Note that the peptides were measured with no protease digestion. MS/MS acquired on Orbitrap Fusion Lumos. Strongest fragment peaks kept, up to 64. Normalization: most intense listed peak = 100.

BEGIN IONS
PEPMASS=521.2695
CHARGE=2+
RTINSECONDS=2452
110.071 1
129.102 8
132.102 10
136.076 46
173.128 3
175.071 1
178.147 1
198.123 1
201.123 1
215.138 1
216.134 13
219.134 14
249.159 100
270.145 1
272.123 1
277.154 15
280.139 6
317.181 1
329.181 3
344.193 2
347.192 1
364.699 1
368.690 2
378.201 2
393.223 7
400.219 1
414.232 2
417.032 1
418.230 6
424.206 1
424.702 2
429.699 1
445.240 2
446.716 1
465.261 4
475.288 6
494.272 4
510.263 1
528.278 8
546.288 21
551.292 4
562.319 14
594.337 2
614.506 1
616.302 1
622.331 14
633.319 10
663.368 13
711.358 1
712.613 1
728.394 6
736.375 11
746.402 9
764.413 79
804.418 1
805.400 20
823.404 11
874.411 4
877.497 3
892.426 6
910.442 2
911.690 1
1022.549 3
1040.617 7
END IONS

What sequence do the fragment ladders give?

Neutral mass 1040.524 Da (precursor m/z 521.2695, 2+).

b ladder, starting at 1.007 for a proton, read from the N-terminus:
b 280.139: +279.132 = unidentified residues
b 393.223: +113.084 = L/I
b 494.272: +101.049 = T
b 551.292: +57.020 = G
b 622.331: +71.039 = A
b 736.375: +114.044 = N
b 823.404: +87.029 = S
b 910.442: +87.038 = S
Last b ion to MH+ minus water: 113.08 = L/I

That gives <gap 279.132>LTGANSSL; these steps do not settle the rest. L is written for L/I.

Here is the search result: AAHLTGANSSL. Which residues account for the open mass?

279.132 Da is AAH, whose residues add up to 279.133.
The peptide's calculated mass is 1040.525 Da.

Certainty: 99%
Annotated peaks: 110.071 immonium H, 132.102 y1, 201.123 y2-H2O, 219.134 y2, 280.139 b3, 368.690 b8++, 393.223 b4, 446.716 b10-H2O++, 494.272 b5, 551.292 b6, 594.337 a7, 622.331 b7, 736.375 b8, 805.400 b9-H2O, 823.404 b9, 892.426 b10-H2O, 910.442 b10